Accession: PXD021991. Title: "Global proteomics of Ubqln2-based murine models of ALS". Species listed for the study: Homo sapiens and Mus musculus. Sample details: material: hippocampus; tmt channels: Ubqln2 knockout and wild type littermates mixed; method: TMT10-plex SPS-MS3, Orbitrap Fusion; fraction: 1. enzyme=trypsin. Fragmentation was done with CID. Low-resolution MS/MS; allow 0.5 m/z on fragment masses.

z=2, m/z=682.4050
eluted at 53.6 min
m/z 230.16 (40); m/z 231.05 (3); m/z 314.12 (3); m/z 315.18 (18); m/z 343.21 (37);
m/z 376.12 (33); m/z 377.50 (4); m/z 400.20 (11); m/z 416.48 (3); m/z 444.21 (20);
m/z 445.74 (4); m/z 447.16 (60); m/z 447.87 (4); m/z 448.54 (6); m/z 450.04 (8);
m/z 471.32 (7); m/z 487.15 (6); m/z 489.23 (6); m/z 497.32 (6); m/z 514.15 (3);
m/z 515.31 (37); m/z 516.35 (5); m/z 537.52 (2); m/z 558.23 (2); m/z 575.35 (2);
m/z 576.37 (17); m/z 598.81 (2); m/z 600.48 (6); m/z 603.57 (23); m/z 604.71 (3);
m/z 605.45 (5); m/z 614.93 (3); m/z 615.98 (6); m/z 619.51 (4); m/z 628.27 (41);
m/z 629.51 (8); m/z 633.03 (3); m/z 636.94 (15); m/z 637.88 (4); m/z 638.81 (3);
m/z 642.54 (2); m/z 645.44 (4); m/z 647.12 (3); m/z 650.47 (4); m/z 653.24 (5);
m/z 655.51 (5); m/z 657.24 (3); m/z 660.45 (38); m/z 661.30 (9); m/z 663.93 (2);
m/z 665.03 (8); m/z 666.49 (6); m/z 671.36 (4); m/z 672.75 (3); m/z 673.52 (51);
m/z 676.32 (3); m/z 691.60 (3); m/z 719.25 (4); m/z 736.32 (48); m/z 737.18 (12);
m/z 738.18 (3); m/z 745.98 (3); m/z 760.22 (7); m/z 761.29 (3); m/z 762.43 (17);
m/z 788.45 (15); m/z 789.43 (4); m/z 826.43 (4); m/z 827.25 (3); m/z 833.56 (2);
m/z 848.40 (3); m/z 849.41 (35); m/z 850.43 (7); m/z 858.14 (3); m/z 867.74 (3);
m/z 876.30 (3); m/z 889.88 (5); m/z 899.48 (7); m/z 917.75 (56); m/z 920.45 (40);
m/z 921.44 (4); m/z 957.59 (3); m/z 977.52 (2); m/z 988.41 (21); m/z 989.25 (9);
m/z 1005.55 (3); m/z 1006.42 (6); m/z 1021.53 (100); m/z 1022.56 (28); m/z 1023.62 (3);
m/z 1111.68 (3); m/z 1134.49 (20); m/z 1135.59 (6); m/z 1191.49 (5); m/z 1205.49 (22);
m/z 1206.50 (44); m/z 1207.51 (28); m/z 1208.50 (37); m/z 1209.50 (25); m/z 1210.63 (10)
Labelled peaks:
376.12	y1
447.16	y2
576.37	y3
736.32	y4
849.41	y5
920.45	y6
1021.53	y7
343.21	b1
444.21	b2
515.31	b3
628.27	b4
788.45	b5
988.41	b7
497.32	b3-H2O
899.48	b6-H2O
315.18	a1
673.52	p-H2O++
516.35	b3 iso1
737.18	y4 iso1
789.43	b5 iso1
850.43	y5 iso1
921.44	y6 iso1
989.25	b7 iso1
1022.56	y7 iso1
Call: [+229.1629]-ITALC[+57.0215]EAK[+229.1629] 0.99
Modified residues: a TMT 6/10/11-plex tag on the N-terminus, carbamidomethylation on C5 and a TMT 6/10/11-plex tag on K8
Formula: C54[13C]8H108N12[15N]2O17S
Matched intensity: 51%
Taxon: Mus musculus
Precursor neutral mass: 1362.795 Da